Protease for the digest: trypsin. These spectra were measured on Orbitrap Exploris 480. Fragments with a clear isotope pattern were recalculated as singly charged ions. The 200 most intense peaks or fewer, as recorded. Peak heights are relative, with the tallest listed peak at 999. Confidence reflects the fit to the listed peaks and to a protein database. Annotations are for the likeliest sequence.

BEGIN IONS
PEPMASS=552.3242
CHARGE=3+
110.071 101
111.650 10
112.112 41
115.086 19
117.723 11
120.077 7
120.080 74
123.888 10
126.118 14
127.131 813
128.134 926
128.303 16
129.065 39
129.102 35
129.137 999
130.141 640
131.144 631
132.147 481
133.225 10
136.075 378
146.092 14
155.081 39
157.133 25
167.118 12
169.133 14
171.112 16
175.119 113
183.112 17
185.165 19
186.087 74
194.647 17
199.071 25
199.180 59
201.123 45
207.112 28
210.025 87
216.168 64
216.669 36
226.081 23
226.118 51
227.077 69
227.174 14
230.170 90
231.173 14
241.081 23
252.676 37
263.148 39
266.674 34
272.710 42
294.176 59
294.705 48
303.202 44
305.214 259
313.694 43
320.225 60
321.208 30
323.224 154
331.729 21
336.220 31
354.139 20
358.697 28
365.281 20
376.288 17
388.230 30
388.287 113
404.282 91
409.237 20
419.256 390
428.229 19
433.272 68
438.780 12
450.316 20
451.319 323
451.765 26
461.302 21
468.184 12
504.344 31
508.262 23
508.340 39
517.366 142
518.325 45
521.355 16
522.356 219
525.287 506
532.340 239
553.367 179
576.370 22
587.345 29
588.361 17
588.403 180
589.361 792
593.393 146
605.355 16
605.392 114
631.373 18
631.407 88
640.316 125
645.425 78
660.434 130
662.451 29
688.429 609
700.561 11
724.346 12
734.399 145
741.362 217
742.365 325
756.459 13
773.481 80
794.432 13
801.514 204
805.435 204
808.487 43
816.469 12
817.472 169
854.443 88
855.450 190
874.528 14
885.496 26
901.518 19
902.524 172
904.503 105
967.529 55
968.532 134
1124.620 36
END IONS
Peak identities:
129.137 → reporter ion
128.134 → reporter ion
127.131 → reporter ion
589.361 → b3
130.141 → reporter ion
131.144 → reporter ion
688.429 → b4
525.287 → y4
132.147 → reporter ion
419.256 → b1
305.214 → tag ion
532.340 → b2
741.362 → y6
801.514 → b5
660.434 → a4
640.316 → y5
175.119 → y1
110.071 → Imm-H
854.443 → y7
967.529 → y8
263.148 → y4^2
504.344 → a2
388.230 → y3
508.262 → y4-NH3
354.139 → int. TDH
126.118 → reporter ion
468.184 → int. TDHN
Candidates, best first:
#1 (+304.21)-NIGVLITDHNVR [almost certain, 99%]
PTMs: a TMTpro tag on the N-terminus | Elemental formula: C66[13C]7H124N20[15N]2O21 | Theoretical neutral mass: 1653.9487 Da | Error: +1.3 ppm | Explained intensity: 59% | Bond coverage: 10 of 11 | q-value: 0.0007 | Measured neutral mass: 1653.951 Da